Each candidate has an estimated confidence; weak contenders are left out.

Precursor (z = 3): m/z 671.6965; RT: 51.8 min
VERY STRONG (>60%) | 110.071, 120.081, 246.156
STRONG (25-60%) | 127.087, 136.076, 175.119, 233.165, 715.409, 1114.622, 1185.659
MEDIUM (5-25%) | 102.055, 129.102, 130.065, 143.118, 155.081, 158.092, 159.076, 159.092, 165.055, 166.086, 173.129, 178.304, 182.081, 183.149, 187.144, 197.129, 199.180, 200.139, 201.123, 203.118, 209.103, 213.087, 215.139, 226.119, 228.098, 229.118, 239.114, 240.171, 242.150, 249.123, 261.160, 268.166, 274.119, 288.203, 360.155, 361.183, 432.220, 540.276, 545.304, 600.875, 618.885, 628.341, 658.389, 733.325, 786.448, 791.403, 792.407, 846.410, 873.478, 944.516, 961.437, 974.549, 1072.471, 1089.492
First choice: IFTIDTHAGLASAGLLADAR
Estimated probability: 99%
Runners-up: none
Calculated monoisotopic mass: 2012.0691 Da
Mass error: -0.7 ppm
Intensity explained: 63%
Bond coverage: 13 of 19
Taxon: Scylla paramamosain
Observed mass: 2012.068 Da
Ions assigned:
- immonium H, 110.071
- immonium F, 120.081
- y1-NH3, 158.092
- internal AS, 159.076
- y1, 175.119
- internal TI-CO, 187.144
- internal TI-H2O, 197.129
- internal ID-CO, 201.123
- internal HA, 209.103
- internal TI, 215.139
- internal ID, 229.118
- a2, 233.165
- internal TH, 239.114
- internal AGL, 242.150
- y2, 246.156
- internal FT, 249.123
- b2, 261.160
- y3, 361.183
- y4, 432.220
- y5, 545.304
- y6, 658.389
- y7, 715.409
- y8, 786.448
- y9, 873.478
- y10, 944.516
- y12, 1114.622
- y13, 1185.659

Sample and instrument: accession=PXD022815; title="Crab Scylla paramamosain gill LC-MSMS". The sample derives from Scylla paramamosain. Digested with trypsin. Acquisition: HCD on Orbitrap Fusion Lumos.